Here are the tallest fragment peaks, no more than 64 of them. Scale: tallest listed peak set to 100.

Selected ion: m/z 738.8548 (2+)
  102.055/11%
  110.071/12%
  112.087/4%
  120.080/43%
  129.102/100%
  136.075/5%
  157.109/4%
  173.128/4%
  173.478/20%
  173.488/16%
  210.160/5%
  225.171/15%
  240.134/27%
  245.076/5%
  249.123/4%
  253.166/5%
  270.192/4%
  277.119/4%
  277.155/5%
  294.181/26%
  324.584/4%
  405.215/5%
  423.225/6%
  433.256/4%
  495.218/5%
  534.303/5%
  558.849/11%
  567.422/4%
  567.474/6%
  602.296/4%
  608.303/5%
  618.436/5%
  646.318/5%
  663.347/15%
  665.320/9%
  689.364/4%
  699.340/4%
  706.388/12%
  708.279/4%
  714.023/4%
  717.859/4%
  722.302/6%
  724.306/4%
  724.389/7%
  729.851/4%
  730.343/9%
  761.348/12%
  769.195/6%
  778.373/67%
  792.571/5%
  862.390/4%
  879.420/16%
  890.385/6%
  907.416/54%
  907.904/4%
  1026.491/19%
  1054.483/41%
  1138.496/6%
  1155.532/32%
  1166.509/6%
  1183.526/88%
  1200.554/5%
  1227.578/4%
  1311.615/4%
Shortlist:
- RLYTEDEFEKF - 99%
Calculated monoisotopic mass: 1475.6933 Da | Precursor error: +1.2 ppm | Explained intensity: 61% | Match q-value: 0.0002 | Measured neutral mass: 1475.695 Da | Order not shown by the fragments: R1-L2
Annotated peaks:
294.181 → y2
423.225 → y3
699.340 → y5
270.192 → b2
433.256 → b3
534.303 → b4
663.347 → b5
778.373 → b6
907.416 → b7
1054.483 → b8
1183.526 → b9
1311.615 → b10
277.155 → y2-NH3
405.215 → y3-H2O
253.166 → b2-NH3
646.318 → b5-NH3
761.348 → b6-NH3
890.385 → b7-NH3
1166.509 → b9-NH3
879.420 → a7
1026.491 → a8
1155.532 → a9
729.851 → prec-H2O 2+
730.343 → prec-NH3 2+
245.076 → int(ED)
249.123 → int(EF-CO)
277.119 → int(EF)
102.055 → Imm-E
112.087 → Imm-R-NH3
120.080 → Imm-F
136.075 → Imm-Y

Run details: Origin (species): Homo sapiens. Sample details: run type: fraction series; strain: SK-N-MC expressing HLA-A*02:01; material: cells; health: Ewing sarcoma; treatment: interferon gamma; dose: 100 IU/mL; time: 24 h; extract: HLA class I peptides (bb7.2 immunoprecipitation); fraction: 3. Data were acquired on peptides that had not been treated with a protease. The peptide ions were fragmented by HCD; the mass spectrometer was Orbitrap Fusion.